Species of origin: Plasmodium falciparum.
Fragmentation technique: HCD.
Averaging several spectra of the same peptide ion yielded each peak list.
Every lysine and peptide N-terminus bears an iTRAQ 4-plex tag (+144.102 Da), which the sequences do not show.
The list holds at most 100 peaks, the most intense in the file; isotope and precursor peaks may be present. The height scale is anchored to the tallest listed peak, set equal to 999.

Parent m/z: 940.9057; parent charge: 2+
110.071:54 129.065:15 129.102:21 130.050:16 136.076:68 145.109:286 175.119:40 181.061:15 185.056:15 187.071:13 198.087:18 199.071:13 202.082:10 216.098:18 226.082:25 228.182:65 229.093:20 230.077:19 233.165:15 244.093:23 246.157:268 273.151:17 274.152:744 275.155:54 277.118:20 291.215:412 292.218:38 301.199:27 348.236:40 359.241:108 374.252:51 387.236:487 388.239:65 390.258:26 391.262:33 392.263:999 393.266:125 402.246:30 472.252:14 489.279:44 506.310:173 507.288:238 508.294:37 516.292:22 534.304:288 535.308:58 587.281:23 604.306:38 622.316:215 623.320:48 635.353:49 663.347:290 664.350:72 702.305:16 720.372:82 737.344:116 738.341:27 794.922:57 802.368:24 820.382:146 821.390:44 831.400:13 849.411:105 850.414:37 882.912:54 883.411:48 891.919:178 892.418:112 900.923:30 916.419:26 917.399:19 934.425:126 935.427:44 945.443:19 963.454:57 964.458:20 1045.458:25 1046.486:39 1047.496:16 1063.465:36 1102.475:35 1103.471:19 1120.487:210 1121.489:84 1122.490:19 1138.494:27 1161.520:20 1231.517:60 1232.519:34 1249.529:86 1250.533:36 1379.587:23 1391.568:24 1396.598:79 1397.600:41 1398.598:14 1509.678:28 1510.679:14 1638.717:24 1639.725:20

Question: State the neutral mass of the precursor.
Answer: With 1.00728 as the proton mass, (m/z − 1.00728) × 2 = 1879.797 Da.

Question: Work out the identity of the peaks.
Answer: y1 +K at 291.215, y2 +T at 392.263, y3 +D at 507.288, y4 +D at 622.316, y5 +D at 737.344, b1 +E at 274.152, b2 +I at 387.236, b3 +F at 534.304, b4 +E at 663.347, b5 +G at 720.372, b6 +E at 849.411, b7 +N at 963.454, y2-H2O at 374.252, y3-H2O at 489.279, y4-H2O at 604.306, y6-H3PO4 at 820.382, y7-H3PO4 at 934.425, y8-H3PO4 at 1063.465, y9-H3PO4 at 1120.487, y10-H3PO4 at 1249.529, y11-H3PO4 at 1396.598, y12-H3PO4 at 1509.678, b3-H2O at 516.292, b6-H2O at 831.400, b7-H2O at 945.443, b8-H3PO4 at 1046.486, b9-H3PO4 at 1161.520, b11-H3PO4 at 1391.568, a1 at 246.157, a2 at 359.241, a3 at 506.310, a4 at 635.353, p-H3PO4 2+ at 891.919, EG internal at 187.071, EN-CO internal at 216.098, EN-H2O internal at 226.082, EN internal at 244.093, FE internal at 277.118, intact tag at 145.109, b1 M+1 at 275.155, y1 M+1 at 292.218, b2 M+1 at 388.239, y2 M+1 at 393.266, y3 M+1 at 508.294, b3 M+1 at 535.308, y4 M+1 at 623.320, b4 M+1 at 664.350, y5 M+1 at 738.341, y6-H3PO4 M+1 at 821.390, b6 M+1 at 850.414, p-H3PO4 2+ M+1 at 892.418, y7-H3PO4 M+1 at 935.427, b7 M+1 at 964.458, b8-H3PO4 M+1 at 1047.496, y9-H3PO4 M+1 at 1121.489, y9-H3PO4 M+2 at 1122.490, y10-H3PO4 M+1 at 1250.533, y11-H3PO4 M+1 at 1397.600, y11-H3PO4 M+2 at 1398.598, y12-H3PO4 M+1 at 1510.679

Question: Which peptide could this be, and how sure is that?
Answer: EIFEGENT[Phospho]DDDTK
Estimated confidence: 99%
Other possibilities: -

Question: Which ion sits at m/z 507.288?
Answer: Ion: y3. m/z: 507.288. Corresponds to the last 3 residues (DTK), charge 1+.

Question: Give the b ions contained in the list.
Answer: b1, b2, b3, b4, b5, b6 and b7.

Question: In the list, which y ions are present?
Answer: y1, y2, y3, y4 and y5.